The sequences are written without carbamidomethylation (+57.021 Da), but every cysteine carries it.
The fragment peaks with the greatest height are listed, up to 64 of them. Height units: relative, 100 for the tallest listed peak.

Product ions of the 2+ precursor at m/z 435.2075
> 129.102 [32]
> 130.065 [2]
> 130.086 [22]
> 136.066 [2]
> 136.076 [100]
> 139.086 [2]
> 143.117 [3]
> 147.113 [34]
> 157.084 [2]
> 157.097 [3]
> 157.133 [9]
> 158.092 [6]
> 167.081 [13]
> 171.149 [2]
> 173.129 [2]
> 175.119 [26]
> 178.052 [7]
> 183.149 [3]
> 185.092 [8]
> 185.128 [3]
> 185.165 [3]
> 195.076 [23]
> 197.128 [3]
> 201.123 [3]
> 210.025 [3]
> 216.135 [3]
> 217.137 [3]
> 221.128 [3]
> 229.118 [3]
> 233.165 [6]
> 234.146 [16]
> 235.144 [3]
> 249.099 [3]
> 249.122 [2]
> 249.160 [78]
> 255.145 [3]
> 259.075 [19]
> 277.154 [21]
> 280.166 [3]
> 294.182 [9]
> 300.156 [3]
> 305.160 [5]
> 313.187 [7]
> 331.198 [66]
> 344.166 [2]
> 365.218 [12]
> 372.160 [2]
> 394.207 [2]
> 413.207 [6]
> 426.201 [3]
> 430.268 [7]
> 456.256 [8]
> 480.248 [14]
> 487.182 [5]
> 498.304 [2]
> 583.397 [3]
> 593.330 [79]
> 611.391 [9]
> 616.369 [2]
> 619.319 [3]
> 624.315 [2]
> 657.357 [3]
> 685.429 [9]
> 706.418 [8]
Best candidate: EM(ox)LDAFK
Confidence: 0.99
Also possible: -
Matched intensity: 34%
Cleavages seen: 5 of 6
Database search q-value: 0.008
Protein: Myosin, essential light chain (mlcE, P09402)
Position in protein: 79-85
Order taken from the database: E1-M2
Peak labels:
| m/z | ion |
|---|---|
| 129.102 | y1-H2O |
| 130.086 | y1-NH3 |
| 147.113 | y1 |
| 259.075 | b2-H2O |
| 277.154 | y2-NH3 |
| 294.182 | y2 |
| 300.156 | int LDA |
| 365.218 | y3 |
| 372.160 | b3-H2O |
| 426.201 | prec-H2O++ |
| 480.248 | y4 |
| 487.182 | b4-H2O |
| 593.330 | y5 |

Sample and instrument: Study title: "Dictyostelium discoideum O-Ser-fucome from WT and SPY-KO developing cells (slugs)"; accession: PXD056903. Species sampled: Dictyostelium discoideum. Sample details: strain: AX3; genotype: wild type; treatment: immunoprecipitation with anti-O-Ser-fucose antibody; extract: anti-FOS immunoprecipitate. Digested with trypsin. These are HCD spectra acquired on Q Exactive Plus.